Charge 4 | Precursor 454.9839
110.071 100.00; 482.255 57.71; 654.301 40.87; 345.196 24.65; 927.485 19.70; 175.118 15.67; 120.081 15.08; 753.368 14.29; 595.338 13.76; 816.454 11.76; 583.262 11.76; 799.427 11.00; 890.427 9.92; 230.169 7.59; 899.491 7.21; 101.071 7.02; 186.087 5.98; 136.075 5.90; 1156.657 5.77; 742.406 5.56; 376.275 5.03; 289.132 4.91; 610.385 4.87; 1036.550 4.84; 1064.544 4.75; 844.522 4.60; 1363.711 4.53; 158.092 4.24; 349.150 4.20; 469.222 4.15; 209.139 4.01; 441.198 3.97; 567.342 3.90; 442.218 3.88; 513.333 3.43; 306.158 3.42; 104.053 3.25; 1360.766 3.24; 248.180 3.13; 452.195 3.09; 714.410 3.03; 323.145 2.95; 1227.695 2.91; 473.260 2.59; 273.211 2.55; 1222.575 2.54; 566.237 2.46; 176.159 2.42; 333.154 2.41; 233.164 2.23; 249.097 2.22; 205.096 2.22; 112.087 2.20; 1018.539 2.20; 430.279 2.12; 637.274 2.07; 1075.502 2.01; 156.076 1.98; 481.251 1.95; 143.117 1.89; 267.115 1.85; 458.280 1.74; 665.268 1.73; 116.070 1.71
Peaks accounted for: y(1) +R 175.118; y(2) +M 306.158; y(3) +Y 469.222; y(4) +N 583.262; y(5) +A 654.301; y(6) +V 753.368; y(7) +H 890.427; y(9) +GQ 1075.502; y(10) +F 1222.575; b(1) +[TMT6plex]-N[Deamidated] 345.196; b(2) +H 482.255; b(3) +I 595.338; b(4) +F 742.406; b(5) +G 799.427; b(6) +Q 927.485; b(7) +H 1064.544; y(1)-NH3 158.092; y(2)-NH3 289.132; y(3)-NH3 452.195; y(4)-NH3 566.237; y(5)-NH3 637.274; a(3) 567.342; a(4) 714.410; a(6) 899.491; a(7) 1036.550; GQ internal 186.087; FG internal 205.096; GQH internal 323.145; FGQ internal 333.154; ANY internal 349.150; imm. Q 101.071; imm. M 104.053; imm. H 110.071; imm. R-NH3 112.087; imm. F 120.081; imm. Y 136.075; tag ion 230.169
Candidate sequences: {"[TMT6plex]-N[Deamidated]HIFGQHVANYMR": "99%"}
Molecular formula: C78[13C]4H122N23[15N]O21S; Calculated mass: 1815.9042 Da; Mass error: +1.3 ppm; Share of listed intensity explained: 83%; Species: Nematostella vectensis; Neutral mass: 1815.906 Da

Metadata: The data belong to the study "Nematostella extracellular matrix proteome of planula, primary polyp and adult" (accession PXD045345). Taxon: Nematostella vectensis. The sample was digested using trypsin. The instrument was Q Exactive.